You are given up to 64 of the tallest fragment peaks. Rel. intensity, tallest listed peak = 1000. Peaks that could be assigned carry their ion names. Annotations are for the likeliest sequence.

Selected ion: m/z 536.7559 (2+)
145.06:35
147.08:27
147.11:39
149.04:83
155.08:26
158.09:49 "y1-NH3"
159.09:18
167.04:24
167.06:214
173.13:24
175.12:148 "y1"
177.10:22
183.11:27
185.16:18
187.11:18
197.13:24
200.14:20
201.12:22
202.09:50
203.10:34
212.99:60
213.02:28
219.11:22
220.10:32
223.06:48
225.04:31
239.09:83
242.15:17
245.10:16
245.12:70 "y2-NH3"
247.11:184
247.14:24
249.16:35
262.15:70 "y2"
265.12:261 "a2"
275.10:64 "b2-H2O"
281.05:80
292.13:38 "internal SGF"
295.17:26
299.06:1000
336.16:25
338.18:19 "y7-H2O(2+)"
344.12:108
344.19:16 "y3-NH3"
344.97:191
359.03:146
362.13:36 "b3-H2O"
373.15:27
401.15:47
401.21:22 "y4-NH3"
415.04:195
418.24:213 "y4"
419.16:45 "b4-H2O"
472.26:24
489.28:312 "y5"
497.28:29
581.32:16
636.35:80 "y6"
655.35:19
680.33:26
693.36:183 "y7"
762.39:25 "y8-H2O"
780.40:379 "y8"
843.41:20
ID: EYSGFAGVSR (prob. 99%)
Modified residues: none | Chemical formula: C47H69N13O16 | Calculated monoisotopic mass: 1071.4985 Da | Share of listed intensity explained: 38% | Cleavages seen: 7 of 9 | Source protein: Bcl-2-associated transcription factor 1 (BCLAF1, Q9NYF8) | Taxon: Homo sapiens | Neutral mass: 1071.497 Da | Order not fixed by the main ion series: E1-Y2, G7-V8

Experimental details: Biological source: Homo sapiens. Sample details: material: cells; extract: streptavidin pull-down of biotinylated proteins. Protein cleavage by trypsin. Instrument | Q Exactive HF. Where isotope peaks gave a fragment's charge, it was converted to its singly charged m/z.